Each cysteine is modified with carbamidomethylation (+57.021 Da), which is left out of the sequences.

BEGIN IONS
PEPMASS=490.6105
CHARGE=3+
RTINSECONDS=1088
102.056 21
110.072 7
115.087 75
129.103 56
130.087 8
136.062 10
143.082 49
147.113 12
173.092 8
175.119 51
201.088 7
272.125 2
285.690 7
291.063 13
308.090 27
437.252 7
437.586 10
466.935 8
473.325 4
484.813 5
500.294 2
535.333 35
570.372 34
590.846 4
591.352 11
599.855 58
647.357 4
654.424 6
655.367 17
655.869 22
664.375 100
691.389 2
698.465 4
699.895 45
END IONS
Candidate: AAEETNRKPGLKR
Assignment confidence: confident, 99%
Calculated mass: 1468.8110 Da
Share of listed intensity explained: 76%
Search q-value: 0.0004
Matched peaks:
mz,ion
175.12,y1
570.37,y5
285.69,y5++
698.47,y6
484.81,y8++
535.33,y9++
599.86,y10++
664.38,y11++
699.90,y12++
466.94,y12+++
143.08,b2
272.13,b3
590.85,y10-H2O++
655.37,y11-H2O++
655.87,y11-NH3++
115.09,a2
173.09,internal-AE-CO
201.09,internal-AE
500.29,internal-TNRK
102.06,Imm-E

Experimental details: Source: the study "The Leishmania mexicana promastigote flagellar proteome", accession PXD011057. Source organism: Leishmania mexicana MHOM/GT/2001/U1103. Conditions of this sample: run type: fraction series; time: promastigote stage; material: deflagellated cell bodies; extract: detergent-soluble (1% octylglucoside supernatant); fraction: gel slice 3. Enzyme used for proteolysis: trypsin. The instrument in this experiment was Q Exactive.